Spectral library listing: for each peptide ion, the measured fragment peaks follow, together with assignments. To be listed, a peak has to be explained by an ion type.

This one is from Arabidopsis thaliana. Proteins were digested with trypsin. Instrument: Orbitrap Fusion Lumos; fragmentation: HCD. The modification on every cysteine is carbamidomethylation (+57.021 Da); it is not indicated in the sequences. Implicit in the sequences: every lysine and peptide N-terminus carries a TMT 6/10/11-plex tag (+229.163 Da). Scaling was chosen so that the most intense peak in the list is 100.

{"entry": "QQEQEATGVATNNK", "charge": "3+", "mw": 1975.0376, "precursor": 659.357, "peakList": [
  {"mz": 155.082, "h": 9, "annotation": "int AT-H2O"},
  {"mz": 173.092, "h": 13, "annotation": "int AT"},
  {"mz": 230.170, "h": 78, "annotation": "intact tag"},
  {"mz": 258.109, "h": 23, "annotation": "int QE"},
  {"mz": 358.228, "h": 22, "annotation": "b1"},
  {"mz": 376.276, "h": 55, "annotation": "y1"},
  {"mz": 379.721, "h": 12, "annotation": "y5-H2O++"},
  {"mz": 473.292, "h": 10, "annotation": "y2-NH3"},
  {"mz": 486.287, "h": 47, "annotation": "b2"},
  {"mz": 490.319, "h": 70, "annotation": "y2"},
  {"mz": 587.335, "h": 26, "annotation": "a3"},
  {"mz": 604.362, "h": 80, "annotation": "y3"},
  {"mz": 615.330, "h": 93, "annotation": "b3"},
  {"mz": 688.384, "h": 23, "annotation": "y4-NH3"},
  {"mz": 705.410, "h": 97, "annotation": "y4"},
  {"mz": 743.389, "h": 75, "annotation": "b4"},
  {"mz": 758.434, "h": 23, "annotation": "y5-H2O"},
  {"mz": 759.424, "h": 27, "annotation": "y5-NH3"},
  {"mz": 776.447, "h": 96, "annotation": "y5"},
  {"mz": 844.439, "h": 13, "annotation": "a5"},
  {"mz": 855.405, "h": 10, "annotation": "b5-NH3"},
  {"mz": 872.431, "h": 89, "annotation": "b5"},
  {"mz": 875.516, "h": 15, "annotation": "y6"},
  {"mz": 914.527, "h": 9, "annotation": "y7-H2O"},
  {"mz": 932.537, "h": 20, "annotation": "y7"},
  {"mz": 943.468, "h": 49, "annotation": "b6"},
  {"mz": 1033.587, "h": 11, "annotation": "y8"},
  {"mz": 1044.515, "h": 24, "annotation": "b7"},
  {"mz": 1083.526, "h": 11, "annotation": "b8-H2O"},
  {"mz": 1084.529, "h": 12, "annotation": "b8-H2O 13C"},
  {"mz": 1101.536, "h": 100, "annotation": "b8"},
  {"mz": 1200.604, "h": 19, "annotation": "b9"}
]}
Probability: 0.99

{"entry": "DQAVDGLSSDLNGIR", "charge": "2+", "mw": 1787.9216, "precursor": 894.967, "peakList": [
  {"mz": 175.119, "h": 25, "annotation": "y1"},
  {"mz": 230.170, "h": 89, "annotation": "intact tag"},
  {"mz": 345.198, "h": 48, "annotation": "b1"},
  {"mz": 473.256, "h": 28, "annotation": "b2"},
  {"mz": 516.301, "h": 10, "annotation": "a3"},
  {"mz": 544.294, "h": 28, "annotation": "b3"},
  {"mz": 572.353, "h": 66, "annotation": "y5"},
  {"mz": 643.361, "h": 27, "annotation": "b4"},
  {"mz": 650.330, "h": 12, "annotation": "y13-NH3++"},
  {"mz": 758.389, "h": 82, "annotation": "b5"},
  {"mz": 815.413, "h": 20, "annotation": "b6"},
  {"mz": 861.450, "h": 13, "annotation": "y8"},
  {"mz": 928.493, "h": 21, "annotation": "b7"},
  {"mz": 1031.547, "h": 100, "annotation": "y10"},
  {"mz": 1146.574, "h": 27, "annotation": "y11"},
  {"mz": 1217.585, "h": 31, "annotation": "b10"},
  {"mz": 1245.651, "h": 12, "annotation": "y12"},
  {"mz": 1316.683, "h": 14, "annotation": "y13"}
]}
Probability: 0.99

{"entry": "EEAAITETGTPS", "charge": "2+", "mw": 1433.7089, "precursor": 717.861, "peakList": [
  {"mz": 185.092, "h": 6, "annotation": "y2-H2O"},
  {"mz": 203.103, "h": 100, "annotation": "y2"},
  {"mz": 230.171, "h": 41, "annotation": "intact tag"},
  {"mz": 343.161, "h": 6, "annotation": "y4-H2O"},
  {"mz": 359.214, "h": 5, "annotation": "b1"},
  {"mz": 488.257, "h": 13, "annotation": "b2"},
  {"mz": 559.294, "h": 22, "annotation": "b3"},
  {"mz": 602.337, "h": 6, "annotation": "a4"},
  {"mz": 630.331, "h": 85, "annotation": "b4"},
  {"mz": 715.420, "h": 8, "annotation": "a5"},
  {"mz": 743.416, "h": 53, "annotation": "b5"},
  {"mz": 826.453, "h": 14, "annotation": "b6-H2O"},
  {"mz": 844.464, "h": 17, "annotation": "b6"},
  {"mz": 955.497, "h": 10, "annotation": "b7-H2O"},
  {"mz": 973.506, "h": 18, "annotation": "b7"},
  {"mz": 1074.555, "h": 7, "annotation": "b8"},
  {"mz": 1113.564, "h": 5, "annotation": "b9-H2O"},
  {"mz": 1131.576, "h": 6, "annotation": "b9"}
]}
Probability: 0.99

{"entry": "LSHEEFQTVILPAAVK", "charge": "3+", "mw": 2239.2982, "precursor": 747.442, "peakList": [
  {"mz": 120.081, "h": 2, "annotation": "Imm-F"},
  {"mz": 141.102, "h": 2, "annotation": "int PA-CO"},
  {"mz": 169.097, "h": 4, "annotation": "int PA"},
  {"mz": 201.123, "h": 1, "annotation": "int TV"},
  {"mz": 230.170, "h": 9, "annotation": "intact tag"},
  {"mz": 240.134, "h": 4, "annotation": "int PAA"},
  {"mz": 339.203, "h": 1, "annotation": "int PAAV"},
  {"mz": 348.698, "h": 4, "annotation": "b4++"},
  {"mz": 357.740, "h": 8, "annotation": "y5++"},
  {"mz": 376.276, "h": 21, "annotation": "y1"},
  {"mz": 413.220, "h": 20, "annotation": "b5++"},
  {"mz": 430.288, "h": 2, "annotation": "b2"},
  {"mz": 475.345, "h": 12, "annotation": "y2"},
  {"mz": 486.754, "h": 15, "annotation": "b6++"},
  {"mz": 541.777, "h": 3, "annotation": "b7-H2O++"},
  {"mz": 546.382, "h": 16, "annotation": "y3"},
  {"mz": 550.783, "h": 27, "annotation": "b7++"},
  {"mz": 567.346, "h": 4, "annotation": "b3"},
  {"mz": 592.302, "h": 100, "annotation": "b8-H2O++"},
  {"mz": 601.307, "h": 23, "annotation": "b8++"},
  {"mz": 617.419, "h": 10, "annotation": "y4"},
  {"mz": 641.836, "h": 18, "annotation": "b9-H2O++"},
  {"mz": 650.841, "h": 4, "annotation": "b9++"},
  {"mz": 696.388, "h": 6, "annotation": "b4"},
  {"mz": 707.383, "h": 2, "annotation": "b10++"},
  {"mz": 714.472, "h": 81, "annotation": "y5"},
  {"mz": 825.431, "h": 10, "annotation": "b5"},
  {"mz": 827.556, "h": 13, "annotation": "y6"},
  {"mz": 940.640, "h": 9, "annotation": "y7"},
  {"mz": 972.500, "h": 8, "annotation": "b6"},
  {"mz": 1039.708, "h": 2, "annotation": "y8"},
  {"mz": 1100.559, "h": 3, "annotation": "b7"},
  {"mz": 1183.596, "h": 3, "annotation": "b8-H2O"},
  {"mz": 1201.605, "h": 2, "annotation": "b8"},
  {"mz": 1282.665, "h": 2, "annotation": "b9-H2O"},
  {"mz": 1283.667, "h": 2, "annotation": "b9-H2O 13C"},
  {"mz": 1300.671, "h": 3, "annotation": "b9"},
  {"mz": 1413.752, "h": 3, "annotation": "b10"}
]}
Probability: 0.99

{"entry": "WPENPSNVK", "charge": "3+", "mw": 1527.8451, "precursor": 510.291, "peakList": [
  {"mz": 157.097, "h": 10, "annotation": "int PS-CO"},
  {"mz": 167.082, "h": 7, "annotation": "int PS-H2O"},
  {"mz": 185.092, "h": 7, "annotation": "int PS"},
  {"mz": 230.170, "h": 67, "annotation": "intact tag"},
  {"mz": 281.125, "h": 7, "annotation": "int NPS-H2O"},
  {"mz": 299.135, "h": 7, "annotation": "int NPS"},
  {"mz": 341.146, "h": 7, "annotation": "int PEN"},
  {"mz": 376.276, "h": 99, "annotation": "y1"},
  {"mz": 378.726, "h": 8, "annotation": "y5-NH3++"},
  {"mz": 387.240, "h": 10, "annotation": "y5++"},
  {"mz": 388.255, "h": 9, "annotation": "a1"},
  {"mz": 416.250, "h": 69, "annotation": "b1"},
  {"mz": 475.345, "h": 39, "annotation": "y2"},
  {"mz": 572.361, "h": 9, "annotation": "y3-NH3"},
  {"mz": 589.388, "h": 77, "annotation": "y3"},
  {"mz": 614.351, "h": 11, "annotation": "a3"},
  {"mz": 642.346, "h": 54, "annotation": "b3"},
  {"mz": 676.420, "h": 23, "annotation": "y4"},
  {"mz": 728.394, "h": 15, "annotation": "a4"},
  {"mz": 739.364, "h": 11, "annotation": "b4-NH3"},
  {"mz": 756.388, "h": 100, "annotation": "b4"},
  {"mz": 773.474, "h": 11, "annotation": "y5"}
]}
Probability: 0.99

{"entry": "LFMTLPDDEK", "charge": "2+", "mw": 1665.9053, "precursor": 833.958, "peakList": [
  {"mz": 120.081, "h": 4, "annotation": "Imm-F"},
  {"mz": 230.170, "h": 100, "annotation": "intact tag"},
  {"mz": 315.260, "h": 23, "annotation": "a1"},
  {"mz": 343.255, "h": 53, "annotation": "b1"},
  {"mz": 376.276, "h": 35, "annotation": "y1"},
  {"mz": 380.164, "h": 3, "annotation": "int FMT"},
  {"mz": 462.329, "h": 10, "annotation": "a2"},
  {"mz": 487.307, "h": 3, "annotation": "y2-H2O"},
  {"mz": 490.323, "h": 41, "annotation": "b2"},
  {"mz": 505.319, "h": 47, "annotation": "y2"},
  {"mz": 593.367, "h": 5, "annotation": "a3"},
  {"mz": 620.346, "h": 37, "annotation": "y3"},
  {"mz": 621.362, "h": 43, "annotation": "b3"},
  {"mz": 694.416, "h": 11, "annotation": "a4"},
  {"mz": 704.400, "h": 14, "annotation": "b4-H2O"},
  {"mz": 722.411, "h": 53, "annotation": "b4"},
  {"mz": 735.371, "h": 4, "annotation": "y4"},
  {"mz": 814.411, "h": 3, "annotation": "y5-H2O"},
  {"mz": 817.483, "h": 16, "annotation": "b5-H2O"},
  {"mz": 824.956, "h": 6, "annotation": "p-H2O++"},
  {"mz": 945.508, "h": 19, "annotation": "y6"},
  {"mz": 1046.556, "h": 21, "annotation": "y7"},
  {"mz": 1162.599, "h": 11, "annotation": "b8"},
  {"mz": 1177.593, "h": 17, "annotation": "y8"},
  {"mz": 1291.651, "h": 4, "annotation": "b9"},
  {"mz": 1324.663, "h": 19, "annotation": "y9"}
]}
Probability: 0.99